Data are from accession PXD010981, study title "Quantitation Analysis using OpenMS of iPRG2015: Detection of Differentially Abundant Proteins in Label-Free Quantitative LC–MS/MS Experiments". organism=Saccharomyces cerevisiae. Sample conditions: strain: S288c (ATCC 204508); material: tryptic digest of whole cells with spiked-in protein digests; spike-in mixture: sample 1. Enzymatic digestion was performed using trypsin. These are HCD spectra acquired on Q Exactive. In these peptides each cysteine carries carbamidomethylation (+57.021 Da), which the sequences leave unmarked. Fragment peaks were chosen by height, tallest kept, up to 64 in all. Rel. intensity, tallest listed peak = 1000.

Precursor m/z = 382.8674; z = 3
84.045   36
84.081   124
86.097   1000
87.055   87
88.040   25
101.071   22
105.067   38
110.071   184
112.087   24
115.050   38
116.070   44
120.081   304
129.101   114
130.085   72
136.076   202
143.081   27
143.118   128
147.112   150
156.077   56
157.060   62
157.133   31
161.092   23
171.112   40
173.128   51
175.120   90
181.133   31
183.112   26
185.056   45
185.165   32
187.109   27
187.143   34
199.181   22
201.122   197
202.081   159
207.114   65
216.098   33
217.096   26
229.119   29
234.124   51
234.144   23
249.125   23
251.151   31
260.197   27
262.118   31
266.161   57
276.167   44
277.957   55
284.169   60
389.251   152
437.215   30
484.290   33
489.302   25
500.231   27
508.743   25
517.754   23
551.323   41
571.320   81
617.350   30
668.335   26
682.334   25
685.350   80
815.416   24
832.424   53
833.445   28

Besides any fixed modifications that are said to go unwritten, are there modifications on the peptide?
None to report.

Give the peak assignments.
- y(1) +K, 147.112
- y(2) +H, 284.169
- y(4) +SL, 484.290
- y(5) +S, 571.320
- y(6) +N, 685.350
- y(7) +F, 832.424
- b(2) +IS, 201.122
- y(1)-18, 129.101
- y(1)-17, 130.085
- y(2)-18, 266.161
- y(6)-17, 668.335
- y(7)-17, 815.416
- y(9)-17(2+), 508.743
- b(2)-18, 183.112
- a(2), 173.128
- internal SN, 202.081
- internal NF-28, 234.124
- internal LH, 251.151
- internal NF, 262.118
- immonium K-17, 84.081
- immonium L/I, 86.097
- immonium N, 87.055
- immonium H, 110.071
- immonium F, 120.081

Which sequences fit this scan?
{"ISNFNSSLHK": "near certain, 99%"}

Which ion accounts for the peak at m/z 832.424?
The m/z 832.424 peak is y(7), meaning the last 7 residues (FNSSLHK), charge 1+.

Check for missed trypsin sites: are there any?
Missed sites: 0.

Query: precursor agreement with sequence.
The m/z calculates to 382.8683, so the error is -2.2 ppm.

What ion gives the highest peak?
Peak m/z 86.097 -> immonium L/I: the immonium ion of leucine or isoleucine.